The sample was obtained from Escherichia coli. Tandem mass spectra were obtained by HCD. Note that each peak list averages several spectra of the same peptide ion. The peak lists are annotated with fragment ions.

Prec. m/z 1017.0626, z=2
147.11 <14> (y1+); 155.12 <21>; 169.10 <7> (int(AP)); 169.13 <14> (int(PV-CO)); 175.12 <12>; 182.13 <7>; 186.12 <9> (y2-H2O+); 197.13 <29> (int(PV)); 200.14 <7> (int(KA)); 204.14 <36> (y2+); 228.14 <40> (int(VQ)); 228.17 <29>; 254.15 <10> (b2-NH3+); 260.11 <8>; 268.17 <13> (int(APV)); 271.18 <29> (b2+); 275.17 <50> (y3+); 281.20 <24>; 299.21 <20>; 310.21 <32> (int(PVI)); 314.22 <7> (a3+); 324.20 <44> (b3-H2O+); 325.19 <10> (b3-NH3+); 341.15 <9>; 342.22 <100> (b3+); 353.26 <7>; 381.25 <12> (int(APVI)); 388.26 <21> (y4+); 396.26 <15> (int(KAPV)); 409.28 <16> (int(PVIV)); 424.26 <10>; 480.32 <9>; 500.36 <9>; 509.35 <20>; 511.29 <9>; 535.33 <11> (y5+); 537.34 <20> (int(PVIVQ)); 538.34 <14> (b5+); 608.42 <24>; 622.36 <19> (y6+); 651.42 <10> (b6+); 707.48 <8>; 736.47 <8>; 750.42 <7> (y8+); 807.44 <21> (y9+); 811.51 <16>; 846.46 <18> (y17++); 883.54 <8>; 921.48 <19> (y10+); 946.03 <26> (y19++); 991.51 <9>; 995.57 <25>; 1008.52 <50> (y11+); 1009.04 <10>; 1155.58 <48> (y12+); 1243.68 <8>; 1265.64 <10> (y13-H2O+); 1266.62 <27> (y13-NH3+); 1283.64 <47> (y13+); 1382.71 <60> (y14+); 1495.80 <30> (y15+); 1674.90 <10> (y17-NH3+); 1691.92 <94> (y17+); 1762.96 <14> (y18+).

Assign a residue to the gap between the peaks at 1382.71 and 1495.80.
The gap is 113.09, which matches leucine or isoleucine (L/I), residue mass 113.08.

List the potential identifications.
(carb)-VKAPVIVQFSNGGASFIAGK, 85% / VK(carb)APVIVQFSNGGASFIAGK, 15%
These differ only in where the modification sits.

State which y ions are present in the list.
y1, y2, y3, y4, y5, y6, y8, y9, y10, y11, y12, y13, y14, y15, y17, y18 and y19.

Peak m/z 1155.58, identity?
m/z 1155.58 corresponds to y12+, i.e. the last 12 residues (FSNGGASFIAGK), charge 1+.

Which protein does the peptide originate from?
Fructose-bisphosphate aldolase class 2 (fbaA, P0AB71), residues 53 to 72.